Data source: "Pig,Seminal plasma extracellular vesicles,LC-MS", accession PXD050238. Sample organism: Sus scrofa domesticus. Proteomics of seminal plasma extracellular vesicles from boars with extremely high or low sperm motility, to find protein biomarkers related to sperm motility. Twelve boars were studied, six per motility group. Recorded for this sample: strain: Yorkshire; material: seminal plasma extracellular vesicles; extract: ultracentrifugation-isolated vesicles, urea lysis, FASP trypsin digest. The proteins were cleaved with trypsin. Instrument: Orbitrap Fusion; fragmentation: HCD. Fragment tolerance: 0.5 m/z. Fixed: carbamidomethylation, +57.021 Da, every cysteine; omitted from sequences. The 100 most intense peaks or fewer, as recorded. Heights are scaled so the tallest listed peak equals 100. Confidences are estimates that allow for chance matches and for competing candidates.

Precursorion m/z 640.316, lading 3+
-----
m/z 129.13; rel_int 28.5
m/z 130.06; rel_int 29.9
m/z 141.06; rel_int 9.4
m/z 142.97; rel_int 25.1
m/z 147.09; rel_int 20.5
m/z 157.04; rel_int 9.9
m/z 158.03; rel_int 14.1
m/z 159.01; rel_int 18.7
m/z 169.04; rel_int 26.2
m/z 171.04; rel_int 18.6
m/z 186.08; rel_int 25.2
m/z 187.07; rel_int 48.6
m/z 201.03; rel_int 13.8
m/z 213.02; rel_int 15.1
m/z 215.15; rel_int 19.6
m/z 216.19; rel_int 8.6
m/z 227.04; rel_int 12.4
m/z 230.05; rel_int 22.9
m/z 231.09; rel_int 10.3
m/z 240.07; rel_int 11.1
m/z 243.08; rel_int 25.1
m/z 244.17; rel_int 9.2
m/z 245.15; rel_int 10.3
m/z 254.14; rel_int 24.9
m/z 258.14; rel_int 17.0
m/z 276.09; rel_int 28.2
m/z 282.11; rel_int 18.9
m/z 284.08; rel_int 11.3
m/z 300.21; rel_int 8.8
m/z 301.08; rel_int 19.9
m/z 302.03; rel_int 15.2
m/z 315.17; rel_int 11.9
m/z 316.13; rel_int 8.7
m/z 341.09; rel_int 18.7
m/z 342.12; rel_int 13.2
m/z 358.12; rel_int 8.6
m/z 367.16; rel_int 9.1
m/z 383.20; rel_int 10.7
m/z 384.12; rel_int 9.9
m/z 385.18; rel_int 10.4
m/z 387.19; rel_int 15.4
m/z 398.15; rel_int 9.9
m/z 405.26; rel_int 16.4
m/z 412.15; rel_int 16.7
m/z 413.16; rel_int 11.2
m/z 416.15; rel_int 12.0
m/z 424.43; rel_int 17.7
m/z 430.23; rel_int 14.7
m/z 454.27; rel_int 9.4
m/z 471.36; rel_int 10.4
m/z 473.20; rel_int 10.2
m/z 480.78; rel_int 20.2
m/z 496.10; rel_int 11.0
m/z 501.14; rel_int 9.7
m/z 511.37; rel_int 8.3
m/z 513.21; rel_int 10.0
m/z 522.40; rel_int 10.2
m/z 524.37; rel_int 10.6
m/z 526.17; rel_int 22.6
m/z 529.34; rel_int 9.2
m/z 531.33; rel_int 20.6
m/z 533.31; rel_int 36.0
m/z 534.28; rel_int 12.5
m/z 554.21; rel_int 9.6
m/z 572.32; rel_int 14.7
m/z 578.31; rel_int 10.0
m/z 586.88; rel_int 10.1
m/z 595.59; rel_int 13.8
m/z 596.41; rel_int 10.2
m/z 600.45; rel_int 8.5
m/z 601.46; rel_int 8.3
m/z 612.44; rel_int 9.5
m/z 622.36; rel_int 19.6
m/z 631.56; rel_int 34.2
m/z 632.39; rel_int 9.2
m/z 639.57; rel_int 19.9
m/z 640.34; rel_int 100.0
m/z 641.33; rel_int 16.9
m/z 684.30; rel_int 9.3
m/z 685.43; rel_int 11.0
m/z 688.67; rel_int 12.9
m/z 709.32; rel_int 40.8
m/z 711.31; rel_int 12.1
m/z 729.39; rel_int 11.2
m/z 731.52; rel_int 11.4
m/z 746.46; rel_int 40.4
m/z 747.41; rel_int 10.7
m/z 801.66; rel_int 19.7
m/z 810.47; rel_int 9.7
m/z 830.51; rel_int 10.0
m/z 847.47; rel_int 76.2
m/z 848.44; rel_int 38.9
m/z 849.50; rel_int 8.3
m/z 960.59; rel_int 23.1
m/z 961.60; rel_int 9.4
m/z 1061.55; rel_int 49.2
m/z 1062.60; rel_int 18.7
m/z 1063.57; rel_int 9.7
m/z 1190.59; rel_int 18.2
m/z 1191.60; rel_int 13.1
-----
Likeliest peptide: EGLEDNAETITNVKEEK
Conf.: near certain
Calculated mass: 1917.9167 Da
Intensity explained: 40%
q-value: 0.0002
Measured neutral mass: 1917.926 Da
Fragment ions: {"847.47": "y7", "1061.55": "y9", "187.07": "b2", "746.46": "y6", "848.44": "y7 isotope", "533.31": "y4", "631.56": "y11++", "129.13": "y1-H2O", "276.09": "y2", "169.04": "b2-H2O", "960.59": "y8", "531.33": "y9++", "147.09": "y1", "282.11": "b3-H2O", "1062.60": "y9 isotope", "1190.59": "y10", "424.43": "y7++", "258.14": "y2-H2O", "405.26": "y3", "387.19": "y3-H2O", "1191.60": "y10 isotope", "688.67": "y12++", "534.28": "y4 isotope", "711.31": "b7-H2O", "729.39": "b7 or y6-NH3", "747.41": "y6 isotope", "810.47": "y14++", "961.60": "y8 isotope", "632.39": "y5", "300.21": "b3"}